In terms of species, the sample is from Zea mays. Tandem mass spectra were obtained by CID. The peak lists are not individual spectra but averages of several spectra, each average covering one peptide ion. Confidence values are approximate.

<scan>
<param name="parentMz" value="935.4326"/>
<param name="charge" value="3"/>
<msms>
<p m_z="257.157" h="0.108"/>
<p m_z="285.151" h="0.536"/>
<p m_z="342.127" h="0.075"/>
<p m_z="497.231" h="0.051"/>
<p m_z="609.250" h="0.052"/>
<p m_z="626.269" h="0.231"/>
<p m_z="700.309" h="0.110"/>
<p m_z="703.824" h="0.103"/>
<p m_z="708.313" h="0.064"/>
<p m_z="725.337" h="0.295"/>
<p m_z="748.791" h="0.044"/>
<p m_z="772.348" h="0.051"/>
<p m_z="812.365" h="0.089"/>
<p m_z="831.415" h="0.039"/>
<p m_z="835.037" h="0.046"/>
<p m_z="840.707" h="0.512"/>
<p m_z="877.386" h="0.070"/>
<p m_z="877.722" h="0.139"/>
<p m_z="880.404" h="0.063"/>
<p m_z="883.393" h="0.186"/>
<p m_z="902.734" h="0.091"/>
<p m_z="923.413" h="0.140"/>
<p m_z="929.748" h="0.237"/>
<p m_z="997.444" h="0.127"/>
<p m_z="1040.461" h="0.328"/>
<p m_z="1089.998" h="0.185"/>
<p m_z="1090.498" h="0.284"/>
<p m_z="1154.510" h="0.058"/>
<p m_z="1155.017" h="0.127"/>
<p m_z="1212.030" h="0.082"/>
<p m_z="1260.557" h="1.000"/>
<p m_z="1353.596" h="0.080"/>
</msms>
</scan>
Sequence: VGQPDEVSFSGASHPANMYTQEDLPK
Confidence in the match: 0.90
Mods: none
Monoisotopic mass: 2803.2759 Da
Explained intensity: 86%
Cleavages seen: 10 of 25
Residues the ladder does not order: V1-G2, S10-S13, P15-K26
Peaks accounted for: y12^2+ (703.824), y13^2+ (772.348), y17^2+ (923.413), y19^2+ (1040.461), y20^2+ (1089.998), y21^2+ (1154.510), y22^2+ (1212.030), y23^2+ (1260.557), y23^3+ (840.707), y24^3+ (883.393), b3 (285.151), b5 (497.231), b6 (626.269), b7 (725.337), b8 (812.365), b6-17 (609.250), b7-17 (708.313), a3 (257.157), parent-17^3+ (929.748), internal-PDE (342.127), y20^2+ iso1 (1090.498), y21^2+ iso1 (1155.017)